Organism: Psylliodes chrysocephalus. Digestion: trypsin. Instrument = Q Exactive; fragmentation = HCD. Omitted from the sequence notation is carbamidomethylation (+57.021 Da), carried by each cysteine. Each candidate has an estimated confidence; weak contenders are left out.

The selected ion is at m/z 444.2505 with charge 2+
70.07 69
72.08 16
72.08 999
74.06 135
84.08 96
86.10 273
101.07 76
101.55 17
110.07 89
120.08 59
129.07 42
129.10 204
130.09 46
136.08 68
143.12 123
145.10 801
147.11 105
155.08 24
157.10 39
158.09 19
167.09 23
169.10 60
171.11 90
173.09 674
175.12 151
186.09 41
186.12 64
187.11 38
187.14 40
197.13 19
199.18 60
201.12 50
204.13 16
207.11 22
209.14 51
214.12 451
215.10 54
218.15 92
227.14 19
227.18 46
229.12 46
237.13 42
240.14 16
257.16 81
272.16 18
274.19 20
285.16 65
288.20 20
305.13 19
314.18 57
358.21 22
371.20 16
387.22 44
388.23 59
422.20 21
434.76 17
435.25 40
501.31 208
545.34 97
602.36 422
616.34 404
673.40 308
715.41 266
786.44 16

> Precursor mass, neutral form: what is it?
M = (m/z − 1.00728) × 2 = 886.486 Da.

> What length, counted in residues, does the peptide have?
A total of 8 residues.

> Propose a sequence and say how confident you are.
TAVDINVR 0.99

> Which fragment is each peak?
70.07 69 unknown
72.08 16 unknown
72.08 999 Imm-V
74.06 135 a1
84.08 96 unknown
86.10 273 Imm-L/I
101.07 76 unknown
101.55 17 unknown
110.07 89 unknown
120.08 59 unknown
129.07 42 unknown
129.10 204 unknown
130.09 46 unknown
136.08 68 unknown
143.12 123 internal-AV-CO
145.10 801 a2
147.11 105 unknown
155.08 24 b2-H2O
157.10 39 unknown
158.09 19 y1-NH3
167.09 23 unknown
169.10 60 unknown
171.11 90 internal-AV
173.09 674 b2
175.12 151 y1
186.09 41 unknown
186.12 64 unknown
187.11 38 internal-VD-CO
187.14 40 unknown
197.13 19 unknown
199.18 60 unknown
201.12 50 internal-DI-CO
204.13 16 unknown
207.11 22 unknown
209.14 51 unknown
214.12 451 unknown
215.10 54 internal-VD
218.15 92 unknown
227.14 19 unknown
227.18 46 unknown
229.12 46 internal-DI
237.13 42 unknown
240.14 16 unknown
257.16 81 y2-NH3
272.16 18 b3
274.19 20 y2
285.16 65 unknown
288.20 20 unknown
305.13 19 unknown
314.18 57 unknown
358.21 22 y6 2+
371.20 16 y3-NH3
387.22 44 unknown
388.23 59 y3
422.20 21 unknown
434.76 17 unknown
435.25 40 parent-H2O 2+
501.31 208 y4
545.34 97 unknown
602.36 422 unknown
616.34 404 y5
673.40 308 unknown
715.41 266 y6
786.44 16 unknown
Another precursor seems to contribute: GGVAGGSILR (2+, m/z 443.76): b3 (214.12), b4 (285.16), y2 (288.20), y5 (545.34), y6 (602.36), y7 (673.40)